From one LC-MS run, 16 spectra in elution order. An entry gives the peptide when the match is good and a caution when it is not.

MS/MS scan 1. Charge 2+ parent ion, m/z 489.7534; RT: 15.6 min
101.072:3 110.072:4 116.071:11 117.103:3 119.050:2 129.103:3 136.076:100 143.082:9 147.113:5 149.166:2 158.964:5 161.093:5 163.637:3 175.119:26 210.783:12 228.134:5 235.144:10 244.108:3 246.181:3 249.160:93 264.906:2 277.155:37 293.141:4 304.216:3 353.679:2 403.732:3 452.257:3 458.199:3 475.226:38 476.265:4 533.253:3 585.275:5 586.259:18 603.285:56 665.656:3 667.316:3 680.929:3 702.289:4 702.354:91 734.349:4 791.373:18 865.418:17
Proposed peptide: LYVQGNER [99%]
Peak labels:
m/z 136.076: immonium Y
m/z 249.160: a2
m/z 702.354: y6
m/z 603.285: y5
m/z 475.226: y4
m/z 277.155: b2
m/z 175.119: y1
m/z 586.259: y5-NH3
m/z 865.418: y7
m/z 585.275: y5-H2O
m/z 228.134: internal VQ
m/z 293.141: y5-H2O²⁺
m/z 458.199: y4-NH3
m/z 101.072: immonium Q

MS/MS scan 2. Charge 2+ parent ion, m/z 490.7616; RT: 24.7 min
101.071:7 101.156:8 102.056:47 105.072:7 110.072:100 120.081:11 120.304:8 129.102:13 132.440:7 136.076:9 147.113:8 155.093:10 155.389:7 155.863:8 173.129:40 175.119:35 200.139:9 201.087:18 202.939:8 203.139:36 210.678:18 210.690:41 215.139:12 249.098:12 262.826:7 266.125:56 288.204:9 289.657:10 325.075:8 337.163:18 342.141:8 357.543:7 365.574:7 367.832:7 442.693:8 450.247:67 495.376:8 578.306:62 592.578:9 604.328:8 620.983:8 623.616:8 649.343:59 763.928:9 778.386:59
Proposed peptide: HQALQAEIA [99%]
Peak labels:
m/z 110.072: immonium H
m/z 450.247: b4
m/z 578.306: b5
m/z 649.343: b6
m/z 778.386: b7
m/z 266.125: b2
m/z 102.056: immonium E
m/z 203.139: y2
m/z 337.163: b3
m/z 201.087: internal AE
m/z 249.098: b2-NH3
m/z 289.657: b5²⁺
m/z 101.071: immonium Q

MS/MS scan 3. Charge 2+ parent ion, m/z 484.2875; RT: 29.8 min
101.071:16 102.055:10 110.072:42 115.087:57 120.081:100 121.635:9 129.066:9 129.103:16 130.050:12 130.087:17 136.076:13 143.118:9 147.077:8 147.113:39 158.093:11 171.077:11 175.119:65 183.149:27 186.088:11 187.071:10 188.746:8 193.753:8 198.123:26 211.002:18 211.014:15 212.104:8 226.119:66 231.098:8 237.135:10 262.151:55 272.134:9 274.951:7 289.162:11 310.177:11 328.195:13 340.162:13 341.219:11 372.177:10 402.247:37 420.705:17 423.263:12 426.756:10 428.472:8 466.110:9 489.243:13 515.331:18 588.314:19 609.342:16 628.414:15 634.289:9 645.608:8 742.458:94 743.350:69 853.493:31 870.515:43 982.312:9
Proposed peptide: PQNLLINR [99%]
Peak labels:
m/z 742.458: y6
m/z 226.119: b2
m/z 175.119: y1
m/z 870.515: y7
m/z 402.247: y3
m/z 853.493: y7-NH3
m/z 198.123: a2
m/z 515.331: y4
m/z 101.071: immonium Q
m/z 628.414: y5
m/z 340.162: b3
m/z 158.093: y1-NH3
m/z 341.219: internal NLL
m/z 289.162: y2
m/z 272.134: y2-NH3

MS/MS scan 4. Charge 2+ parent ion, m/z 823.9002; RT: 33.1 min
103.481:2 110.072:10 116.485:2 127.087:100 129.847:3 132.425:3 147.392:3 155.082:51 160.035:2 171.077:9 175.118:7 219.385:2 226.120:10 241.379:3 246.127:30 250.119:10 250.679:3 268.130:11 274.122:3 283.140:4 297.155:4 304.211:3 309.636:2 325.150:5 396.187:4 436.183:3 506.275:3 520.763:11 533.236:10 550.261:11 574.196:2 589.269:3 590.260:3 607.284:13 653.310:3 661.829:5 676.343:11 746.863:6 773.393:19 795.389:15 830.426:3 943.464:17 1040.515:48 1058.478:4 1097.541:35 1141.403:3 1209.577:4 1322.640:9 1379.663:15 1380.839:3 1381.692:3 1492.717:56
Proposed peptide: GPP[Oxidation]GPQGPP[Oxidation]GPP[Oxidation]GPSFR [75%]
Peak labels:
m/z 127.087: a2
m/z 1492.717: y15
m/z 155.082: b2
m/z 1040.515: y10
m/z 1097.541: y11
m/z 773.393: y7
m/z 943.464: y9
m/z 795.389: y16²⁺
m/z 1379.663: y14
m/z 607.284: b7
m/z 550.261: b6
m/z 268.130: b3
m/z 676.343: y6
m/z 520.763: y10²⁺
m/z 250.119: b3-H2O
m/z 226.120: internal PQ
m/z 533.236: b6-NH3
m/z 1322.640: y13
m/z 171.077: internal P[Oxidation]G
m/z 175.118: y1
m/z 746.863: y15²⁺
m/z 325.150: b4
m/z 661.829: y13²⁺
m/z 297.155: a4
m/z 283.140: internal GPQ
m/z 396.187: internal P[Oxidation]GPQ
m/z 506.275: y4
m/z 589.269: b7-H2O
m/z 653.310: y13-NH3²⁺
m/z 590.260: b7-NH3
m/z 830.426: y8

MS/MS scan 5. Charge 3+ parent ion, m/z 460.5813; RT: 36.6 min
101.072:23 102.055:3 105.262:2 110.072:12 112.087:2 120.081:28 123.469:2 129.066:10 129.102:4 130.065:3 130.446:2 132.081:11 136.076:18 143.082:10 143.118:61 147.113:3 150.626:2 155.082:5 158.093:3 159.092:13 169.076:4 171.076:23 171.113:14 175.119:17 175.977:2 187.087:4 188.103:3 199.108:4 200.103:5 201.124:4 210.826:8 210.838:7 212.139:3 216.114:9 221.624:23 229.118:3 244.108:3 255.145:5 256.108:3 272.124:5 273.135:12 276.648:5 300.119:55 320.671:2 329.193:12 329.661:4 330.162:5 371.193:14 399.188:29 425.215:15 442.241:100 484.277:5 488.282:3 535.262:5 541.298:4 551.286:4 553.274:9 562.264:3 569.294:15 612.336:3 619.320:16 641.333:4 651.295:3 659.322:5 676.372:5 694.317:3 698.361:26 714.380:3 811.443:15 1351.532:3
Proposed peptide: GLP[Oxidation]GEVLGAQP[Oxidation]GPR [70%]
Peak labels:
m/z 442.241: y4
m/z 143.118: a2
m/z 300.119: internal P[Oxidation]GE
m/z 399.188: internal P[Oxidation]GEV
m/z 698.361: y7
m/z 101.072: immonium Q
m/z 171.076: internal P[Oxidation]G
m/z 221.624: y4²⁺
m/z 175.119: y1
m/z 811.443: y8
m/z 569.294: b6
m/z 425.215: y4-NH3
m/z 171.113: b2
m/z 329.193: y3
m/z 143.082: internal P[Oxidation]G-CO
m/z 129.066: internal GA
m/z 553.274: y5-NH3
m/z 255.145: y2-NH3
m/z 200.103: internal AQ
m/z 155.082: internal GP
m/z 641.333: y6
m/z 551.286: b6-H2O
m/z 541.298: a6
m/z 201.124: internal EV-CO
m/z 229.118: internal EV
m/z 102.055: immonium E
m/z 158.093: y1-NH3
m/z 112.087: immonium R-NH3

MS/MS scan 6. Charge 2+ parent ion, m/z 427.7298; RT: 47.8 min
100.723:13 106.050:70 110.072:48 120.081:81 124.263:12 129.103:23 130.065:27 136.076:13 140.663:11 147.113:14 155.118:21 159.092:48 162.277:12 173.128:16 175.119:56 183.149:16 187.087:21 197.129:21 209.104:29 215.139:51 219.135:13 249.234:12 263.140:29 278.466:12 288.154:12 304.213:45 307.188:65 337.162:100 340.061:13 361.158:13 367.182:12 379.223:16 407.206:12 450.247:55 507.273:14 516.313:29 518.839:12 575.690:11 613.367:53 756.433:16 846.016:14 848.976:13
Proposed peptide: AHQLWLS [95%]
Peak labels:
m/z 337.162: b3
m/z 106.050: y1
m/z 450.247: b4
m/z 110.072: immonium H
m/z 159.092: immonium W
m/z 209.104: b2
m/z 219.135: y2

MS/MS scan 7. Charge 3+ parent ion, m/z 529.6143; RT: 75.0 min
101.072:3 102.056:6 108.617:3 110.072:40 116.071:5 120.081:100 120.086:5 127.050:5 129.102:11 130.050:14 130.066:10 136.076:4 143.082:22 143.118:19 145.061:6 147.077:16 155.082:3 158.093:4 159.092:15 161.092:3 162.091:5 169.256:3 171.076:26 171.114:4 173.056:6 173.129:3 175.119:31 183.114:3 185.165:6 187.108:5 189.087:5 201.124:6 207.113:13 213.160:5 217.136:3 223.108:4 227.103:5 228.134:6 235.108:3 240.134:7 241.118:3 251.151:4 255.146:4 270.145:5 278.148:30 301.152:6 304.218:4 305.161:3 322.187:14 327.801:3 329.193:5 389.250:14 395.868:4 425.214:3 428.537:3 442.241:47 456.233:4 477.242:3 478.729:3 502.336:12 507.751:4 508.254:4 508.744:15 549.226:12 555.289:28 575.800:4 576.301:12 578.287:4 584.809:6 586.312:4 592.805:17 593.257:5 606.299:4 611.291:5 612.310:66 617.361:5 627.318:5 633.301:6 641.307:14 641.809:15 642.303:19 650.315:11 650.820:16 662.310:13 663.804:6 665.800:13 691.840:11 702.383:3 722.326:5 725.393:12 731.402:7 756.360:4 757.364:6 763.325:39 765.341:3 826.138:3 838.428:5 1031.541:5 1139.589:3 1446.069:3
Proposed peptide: FSAIHSNVNDLLTR [95%]
Peak labels:
m/z 120.081: immonium F
m/z 110.072: immonium H
m/z 175.119: y1
m/z 278.148: a3
m/z 389.250: y3
m/z 322.187: internal AIH
m/z 207.113: a2
m/z 502.336: y4
m/z 576.301: y10-NH3²⁺
m/z 731.402: y6
m/z 301.152: internal SNV
m/z 584.809: y10²⁺
m/z 757.364: b7
m/z 1031.541: y9
m/z 838.428: b8-H2O
m/z 617.361: y5
m/z 158.093: y1-NH3
m/z 575.800: y10-H2O²⁺
m/z 235.108: b2

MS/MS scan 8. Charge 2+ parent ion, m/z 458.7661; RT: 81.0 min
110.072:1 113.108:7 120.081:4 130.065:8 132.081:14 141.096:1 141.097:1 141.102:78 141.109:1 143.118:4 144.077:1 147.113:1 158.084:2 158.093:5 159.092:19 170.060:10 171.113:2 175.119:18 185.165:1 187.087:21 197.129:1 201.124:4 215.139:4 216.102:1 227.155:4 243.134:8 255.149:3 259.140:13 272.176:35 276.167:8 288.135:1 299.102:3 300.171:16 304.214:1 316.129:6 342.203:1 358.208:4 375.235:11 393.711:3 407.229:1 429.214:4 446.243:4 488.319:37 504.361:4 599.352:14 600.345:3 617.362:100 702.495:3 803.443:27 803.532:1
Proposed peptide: LWELVTR [99%]
Peak labels:
m/z 617.362: y5
m/z 488.319: y4
m/z 272.176: a2
m/z 803.443: y6
m/z 159.092: immonium W
m/z 175.119: y1
m/z 300.171: b2
m/z 599.352: y5-H2O
m/z 259.140: y2-NH3
m/z 375.235: y3
m/z 243.134: internal EL
m/z 276.167: y2
m/z 316.129: internal WE
m/z 158.093: y1-NH3
m/z 215.139: internal EL-CO
m/z 201.124: internal VT
m/z 429.214: b3
m/z 358.208: y3-NH3
m/z 393.711: y6-NH3²⁺
m/z 342.203: internal ELV
m/z 288.135: internal WE-CO

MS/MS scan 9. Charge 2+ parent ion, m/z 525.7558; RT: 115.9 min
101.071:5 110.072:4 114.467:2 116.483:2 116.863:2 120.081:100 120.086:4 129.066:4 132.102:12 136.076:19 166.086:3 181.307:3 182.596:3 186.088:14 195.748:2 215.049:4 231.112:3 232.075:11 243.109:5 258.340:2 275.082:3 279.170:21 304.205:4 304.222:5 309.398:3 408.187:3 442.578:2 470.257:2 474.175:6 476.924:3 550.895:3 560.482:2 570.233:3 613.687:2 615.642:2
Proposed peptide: AC[Carbamidomethyl]NQLGQFL [98%]
Peak labels:
m/z 120.081: immonium F
m/z 279.170: y2
m/z 186.088: internal GQ
m/z 132.102: y1
m/z 232.075: b2
m/z 474.175: b4
m/z 243.109: internal NQ
m/z 101.071: immonium Q
m/z 570.233: b5-NH3
m/z 275.082: internal C[Carbamidomethyl]N

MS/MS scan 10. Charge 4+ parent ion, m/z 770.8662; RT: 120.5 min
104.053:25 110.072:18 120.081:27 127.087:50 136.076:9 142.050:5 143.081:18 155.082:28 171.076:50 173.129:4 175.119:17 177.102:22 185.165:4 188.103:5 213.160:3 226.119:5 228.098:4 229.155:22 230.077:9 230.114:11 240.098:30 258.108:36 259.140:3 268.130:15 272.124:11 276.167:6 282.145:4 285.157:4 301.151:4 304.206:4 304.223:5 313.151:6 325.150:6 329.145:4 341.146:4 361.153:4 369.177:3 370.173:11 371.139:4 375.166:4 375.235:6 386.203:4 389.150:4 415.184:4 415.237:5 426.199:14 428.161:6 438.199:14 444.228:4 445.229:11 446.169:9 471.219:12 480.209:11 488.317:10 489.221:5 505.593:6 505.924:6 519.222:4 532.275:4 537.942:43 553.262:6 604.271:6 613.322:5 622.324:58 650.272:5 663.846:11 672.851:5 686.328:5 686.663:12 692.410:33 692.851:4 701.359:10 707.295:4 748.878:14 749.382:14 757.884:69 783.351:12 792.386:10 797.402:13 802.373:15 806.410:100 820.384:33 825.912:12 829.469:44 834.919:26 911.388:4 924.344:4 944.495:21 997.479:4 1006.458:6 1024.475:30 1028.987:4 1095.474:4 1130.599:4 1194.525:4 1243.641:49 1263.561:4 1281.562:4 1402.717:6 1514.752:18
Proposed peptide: GFP[Oxidation]GPP[Oxidation]GPDGLP[Oxidation]GSMGPP[Oxidation]GTP[Oxidation]SVDHGFLVTR [65%]
Peak labels:
m/z 806.410: y15²⁺
m/z 757.884: y14²⁺
m/z 622.324: y11²⁺
m/z 127.087: internal GP-CO
m/z 171.076: internal P[Oxidation]G
m/z 1243.641: y11
m/z 829.469: y7
m/z 537.942: y15³⁺
m/z 258.108: internal P[Oxidation]GS
m/z 692.410: y6
m/z 240.098: internal P[Oxidation]GS-H2O
m/z 1024.475: b11
m/z 155.082: internal GP
m/z 120.081: immonium F
m/z 834.919: y16²⁺
m/z 104.053: immonium M
m/z 177.102: a2
m/z 944.495: y8
m/z 110.072: immonium H
m/z 143.081: internal P[Oxidation]G-CO
m/z 1514.752: y14
m/z 175.119: y1
m/z 268.130: internal P[Oxidation]GP
m/z 749.382: y14-H2O²⁺+i
m/z 748.878: y14-H2O²⁺
m/z 438.199: internal P[Oxidation]GPP[Oxidation]G
m/z 797.402: y15-H2O²⁺
m/z 825.912: y16-H2O²⁺
m/z 686.663: y20³⁺+i
m/z 663.846: y12-H2O²⁺
m/z 480.209: internal PP[Oxidation]GPD
m/z 272.124: internal P[Oxidation]GT
m/z 701.359: y13²⁺
m/z 488.317: y4
m/z 446.169: internal P[Oxidation]GSMG
m/z 276.167: y2
m/z 325.150: internal GPP[Oxidation]G
m/z 505.924: y14³⁺+i
m/z 553.262: internal P[Oxidation]GPDGL
m/z 505.593: y14³⁺
m/z 375.235: y3
m/z 1006.458: b11-H2O
m/z 415.237: y7²⁺
m/z 672.851: y12²⁺
m/z 686.328: y20³⁺
m/z 613.322: y11-H2O²⁺
m/z 1028.987: y20²⁺
m/z 692.851: y13-NH3²⁺
m/z 1281.562: b14
m/z 375.166: b4
m/z 1263.561: b14-H2O
m/z 1130.599: y10
m/z 415.184: internal P[Oxidation]SVD
m/z 911.388: b10
m/z 389.150: internal P[Oxidation]GSM
m/z 185.165: internal LV-CO
m/z 259.140: y2-NH3
m/z 369.177: internal PP[Oxidation]GT
m/z 213.160: internal LV

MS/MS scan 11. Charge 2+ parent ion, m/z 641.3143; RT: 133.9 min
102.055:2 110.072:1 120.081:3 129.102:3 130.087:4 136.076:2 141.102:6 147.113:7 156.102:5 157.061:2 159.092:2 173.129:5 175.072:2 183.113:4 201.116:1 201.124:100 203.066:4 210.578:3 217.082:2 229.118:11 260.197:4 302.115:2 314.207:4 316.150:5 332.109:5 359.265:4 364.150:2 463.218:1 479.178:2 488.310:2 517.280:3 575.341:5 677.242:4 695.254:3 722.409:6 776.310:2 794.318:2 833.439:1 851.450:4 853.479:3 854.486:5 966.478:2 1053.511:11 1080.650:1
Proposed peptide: DISDEFSEVIK [99%]
Peak labels:
m/z 201.124: a2
m/z 1053.511: y9
m/z 229.118: b2
m/z 147.113: y1
m/z 722.409: y6
m/z 575.341: y5
m/z 332.109: internal SDE
m/z 316.150: b3
m/z 260.197: y2
m/z 203.066: internal SD
m/z 359.265: y3
m/z 130.087: y1-NH3
m/z 851.450: y7
m/z 120.081: immonium F
m/z 129.102: y1-H2O
m/z 776.310: b7-H2O
m/z 479.178: internal SDEF
m/z 364.150: internal EFS
m/z 966.478: y8
m/z 794.318: b7
m/z 175.072: internal SD-CO
m/z 102.055: immonium E
m/z 488.310: y4
m/z 217.082: internal SE
m/z 463.218: internal FSEV
m/z 833.439: y7-H2O

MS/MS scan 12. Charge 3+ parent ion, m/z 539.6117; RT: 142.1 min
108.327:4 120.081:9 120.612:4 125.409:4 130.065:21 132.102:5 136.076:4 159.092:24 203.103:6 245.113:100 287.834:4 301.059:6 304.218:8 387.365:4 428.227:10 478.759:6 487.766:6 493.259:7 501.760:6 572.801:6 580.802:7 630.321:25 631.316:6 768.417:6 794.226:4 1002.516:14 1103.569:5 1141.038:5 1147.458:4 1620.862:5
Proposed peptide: RFLVHDSFWALPE [85%]
Peak labels:
m/z 245.113: y2
m/z 630.321: b10²⁺
m/z 159.092: immonium W
m/z 1002.516: b8
m/z 428.227: b7²⁺
m/z 120.081: immonium F
m/z 501.760: b8²⁺
m/z 768.417: b6

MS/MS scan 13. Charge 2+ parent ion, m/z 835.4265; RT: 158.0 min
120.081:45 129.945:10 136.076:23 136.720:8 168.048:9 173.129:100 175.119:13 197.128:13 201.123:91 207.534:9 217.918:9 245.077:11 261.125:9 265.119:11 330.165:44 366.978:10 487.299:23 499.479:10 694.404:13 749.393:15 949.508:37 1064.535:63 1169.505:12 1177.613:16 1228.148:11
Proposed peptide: SLEYLDLSFN[Deamidated]QIAR [95%]
Peak labels:
m/z 173.129: a2
m/z 201.123: b2
m/z 1064.535: y9
m/z 120.081: immonium F
m/z 330.165: b3
m/z 949.508: y8
m/z 487.299: y4
m/z 136.076: immonium Y
m/z 1177.613: y10
m/z 749.393: y6
m/z 175.119: y1

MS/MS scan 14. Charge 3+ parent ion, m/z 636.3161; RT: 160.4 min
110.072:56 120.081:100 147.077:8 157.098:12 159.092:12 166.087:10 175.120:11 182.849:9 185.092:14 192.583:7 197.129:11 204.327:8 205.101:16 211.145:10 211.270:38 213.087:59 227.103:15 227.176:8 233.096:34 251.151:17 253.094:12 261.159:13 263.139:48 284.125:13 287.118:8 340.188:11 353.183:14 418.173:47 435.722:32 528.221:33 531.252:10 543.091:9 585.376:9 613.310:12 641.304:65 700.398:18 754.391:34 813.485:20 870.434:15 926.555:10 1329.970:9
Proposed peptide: NFEHLIPDAPELIHDF [90%]
Peak labels:
m/z 120.081: immonium F
m/z 641.304: b5
m/z 213.087: internal PD
m/z 110.072: immonium H
m/z 418.173: y3
m/z 754.391: b6
m/z 528.221: b4
m/z 435.722: y7²⁺
m/z 251.151: internal HL
m/z 870.434: y7
m/z 227.103: internal PE
m/z 185.092: internal PD-CO
m/z 284.125: internal PDA
m/z 253.094: internal HD
m/z 613.310: a5
m/z 340.188: internal PEL
m/z 166.087: y1
m/z 531.252: y4
m/z 211.145: internal IP
m/z 227.176: internal LI

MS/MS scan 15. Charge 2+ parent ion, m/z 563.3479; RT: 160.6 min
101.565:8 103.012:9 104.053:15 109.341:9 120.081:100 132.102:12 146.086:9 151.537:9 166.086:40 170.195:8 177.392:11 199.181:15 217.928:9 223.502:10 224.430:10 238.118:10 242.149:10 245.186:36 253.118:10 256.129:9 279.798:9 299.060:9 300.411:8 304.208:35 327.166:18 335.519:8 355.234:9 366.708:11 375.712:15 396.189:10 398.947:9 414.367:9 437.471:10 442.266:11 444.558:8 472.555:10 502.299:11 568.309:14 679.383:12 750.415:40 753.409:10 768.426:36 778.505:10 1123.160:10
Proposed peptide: QLLSPGTALIL [99%]
Peak labels:
m/z 750.415: b8-H2O
m/z 245.186: y2
m/z 768.426: b8
m/z 327.166: internal PGTA
m/z 132.102: y1
m/z 679.383: b7-H2O
m/z 442.266: b4
m/z 242.149: b2
m/z 238.118: internal PGT-H2O
m/z 355.234: b3
m/z 256.129: internal PGT

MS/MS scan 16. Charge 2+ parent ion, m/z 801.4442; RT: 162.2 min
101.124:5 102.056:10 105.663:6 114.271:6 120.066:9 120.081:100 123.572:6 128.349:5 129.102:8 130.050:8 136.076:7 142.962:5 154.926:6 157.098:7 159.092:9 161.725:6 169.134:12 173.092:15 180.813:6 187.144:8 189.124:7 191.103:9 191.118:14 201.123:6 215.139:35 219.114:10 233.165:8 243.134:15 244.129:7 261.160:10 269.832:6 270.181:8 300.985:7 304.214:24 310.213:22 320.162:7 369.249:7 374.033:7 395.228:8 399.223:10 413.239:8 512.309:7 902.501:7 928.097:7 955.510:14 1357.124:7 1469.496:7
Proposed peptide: EIIGVVSQEPVLFAT [90%]
Peak labels:
m/z 120.081: immonium F
m/z 215.139: a2
m/z 310.213: internal PVL
m/z 173.092: y2-H2O
m/z 243.134: b2
m/z 955.510: b9
m/z 191.118: internal FA-CO
m/z 102.056: a1
m/z 261.160: internal LF
m/z 219.114: internal FA
m/z 191.103: y2
m/z 120.066: y1
m/z 129.102: internal GV-CO
m/z 270.181: internal IGV
m/z 395.228: b4-H2O
m/z 413.239: b4
m/z 233.165: internal LF-CO
m/z 369.249: internal IGVV
m/z 512.309: b5
m/z 157.098: internal GV
m/z 320.162: y3-H2O

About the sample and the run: Sample from Homo sapiens. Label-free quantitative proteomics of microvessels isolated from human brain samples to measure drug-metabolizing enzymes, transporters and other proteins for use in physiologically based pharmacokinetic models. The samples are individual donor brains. The sample: material: brain microvessels; extract: tryptic peptides (FASP). The digest was prepared with trypsin. The mass spectrometer used was Q Exactive HF, with HCD as the fragmentation method.